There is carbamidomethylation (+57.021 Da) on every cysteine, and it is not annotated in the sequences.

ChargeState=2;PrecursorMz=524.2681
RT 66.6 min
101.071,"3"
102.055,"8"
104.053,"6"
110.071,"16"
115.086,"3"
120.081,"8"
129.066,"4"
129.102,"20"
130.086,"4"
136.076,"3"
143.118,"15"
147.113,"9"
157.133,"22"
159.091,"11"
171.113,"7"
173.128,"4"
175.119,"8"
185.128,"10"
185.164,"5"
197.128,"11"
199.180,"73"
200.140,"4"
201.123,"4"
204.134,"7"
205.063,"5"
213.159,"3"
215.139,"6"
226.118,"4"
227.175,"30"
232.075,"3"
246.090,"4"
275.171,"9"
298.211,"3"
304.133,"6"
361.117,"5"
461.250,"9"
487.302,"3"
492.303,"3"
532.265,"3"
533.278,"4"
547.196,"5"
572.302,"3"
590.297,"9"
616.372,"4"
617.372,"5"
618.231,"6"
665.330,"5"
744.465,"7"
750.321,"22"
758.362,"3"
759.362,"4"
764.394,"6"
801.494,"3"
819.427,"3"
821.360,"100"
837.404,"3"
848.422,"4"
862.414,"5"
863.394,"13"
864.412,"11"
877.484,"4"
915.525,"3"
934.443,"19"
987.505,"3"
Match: LLACEWAGK (almost certain)
PTMs: only the fixed ones; Elemental formula: C47H74N12O13S; Theoretical neutral mass: 1046.5219 Da; Explained intensity: 62%
What each peak is:
101.071 int AG-CO
102.055 immonium E
129.066 int AG
129.102 y1-H2O
130.086 y1-NH3
147.113 y1
157.133 int LA-CO
159.091 immonium W
185.128 int LA
199.180 a2
204.134 y2
227.175 b2
232.075 int AC
275.171 y3
298.211 b3
361.117 int ACE
461.250 y4
547.196 int ACEW
590.297 y5
750.321 y6
821.360 y7
934.443 y8

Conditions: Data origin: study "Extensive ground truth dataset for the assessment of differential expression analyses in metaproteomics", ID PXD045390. The proteins underwent trypsin digestion. The measurements used Orbitrap Exploris 480 as the mass spectrometer and HCD for fragmentation.